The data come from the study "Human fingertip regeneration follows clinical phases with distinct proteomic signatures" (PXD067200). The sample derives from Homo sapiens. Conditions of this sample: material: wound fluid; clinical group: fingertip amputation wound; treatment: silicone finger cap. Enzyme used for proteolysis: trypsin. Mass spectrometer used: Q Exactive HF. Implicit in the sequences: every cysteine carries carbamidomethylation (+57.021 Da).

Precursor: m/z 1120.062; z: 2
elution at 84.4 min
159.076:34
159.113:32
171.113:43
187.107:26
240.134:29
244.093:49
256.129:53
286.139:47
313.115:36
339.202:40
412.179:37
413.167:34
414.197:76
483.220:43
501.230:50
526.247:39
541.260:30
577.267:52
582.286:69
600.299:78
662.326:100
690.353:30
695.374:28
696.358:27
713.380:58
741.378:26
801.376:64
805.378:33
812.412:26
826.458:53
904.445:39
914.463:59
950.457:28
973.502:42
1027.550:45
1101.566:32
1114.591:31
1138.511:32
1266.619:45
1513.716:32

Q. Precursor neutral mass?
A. The neutral mass is 2238.109 Da, from (m/z − 1.00728) × 2.

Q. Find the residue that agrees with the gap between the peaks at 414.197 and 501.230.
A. Measured gap 87.033 versus residue mass 87.032: a match to serine (S).

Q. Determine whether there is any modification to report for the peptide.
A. Yes, the following: oxidation on M9.

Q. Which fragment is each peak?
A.
526.247,y5
1138.511,y11
1266.619,y12
171.113,b2
286.139,b3
414.197,b4
501.230,b5
600.299,b6
713.380,b7
826.458,b8
973.502,b9
483.220,b5-H2O
582.286,b6-H2O
695.374,b7-H2O
696.358,b7-NH3
159.076,int. SA
159.113,int. SV-CO
187.107,int. SV
244.093,int. DQ
413.167,int. PDAE

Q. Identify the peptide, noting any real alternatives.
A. AVDQSVLLM[Oxidation]KPDAELSASSVY (99%)

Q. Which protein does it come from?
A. Alpha-2-macroglobulin (A2M, P01023), residues 599 to 619.